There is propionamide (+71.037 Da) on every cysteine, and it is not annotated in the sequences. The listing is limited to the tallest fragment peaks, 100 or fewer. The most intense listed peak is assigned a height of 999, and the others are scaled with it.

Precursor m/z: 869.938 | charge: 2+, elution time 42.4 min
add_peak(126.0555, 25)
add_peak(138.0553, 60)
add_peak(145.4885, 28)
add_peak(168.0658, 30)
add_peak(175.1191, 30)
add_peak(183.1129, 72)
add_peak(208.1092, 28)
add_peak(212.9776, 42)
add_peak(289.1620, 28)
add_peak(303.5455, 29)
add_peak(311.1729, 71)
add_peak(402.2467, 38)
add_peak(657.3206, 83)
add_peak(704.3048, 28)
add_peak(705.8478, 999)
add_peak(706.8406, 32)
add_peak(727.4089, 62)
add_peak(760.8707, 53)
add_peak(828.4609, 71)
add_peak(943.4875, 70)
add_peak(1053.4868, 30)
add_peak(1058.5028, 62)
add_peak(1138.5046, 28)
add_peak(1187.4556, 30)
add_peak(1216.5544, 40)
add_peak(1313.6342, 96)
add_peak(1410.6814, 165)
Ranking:
- VTQPPSADDTPEVLNR	0.99
Elemental formula: C73H119N21O28 | Theoretical neutral mass: 1737.8533 Da | Backbone bonds with an ion: 9 of 15 | Source protein: Phosphatidate cytidylyltransferase 2 (CDS2, A0JNC1) | Precursor neutral mass: 1737.861 Da | Cleavage: one end was not made by the enzyme
Fragment matches:
  175.1191 y1
  183.1129 b2-H2O
  289.1620 y2
  311.1729 b3-H2O
  402.2467 y3
  657.3206 y12++
  705.8478 y13++
  727.4089 y6
  760.8707 y14-H2O++
  828.4609 y7
  943.4875 y8
  1058.5028 y9
  1313.6342 y12
  1410.6814 y13

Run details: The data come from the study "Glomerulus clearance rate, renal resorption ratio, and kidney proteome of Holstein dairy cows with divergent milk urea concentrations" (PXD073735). Organism: Bos taurus. Sample details: strain: German Holstein; material: kidney cortex and medulla; medium: total mixed ration, 15% crude protein. The digest was prepared with trypsin. The experiment used Q Exactive HF as its mass spectrometer.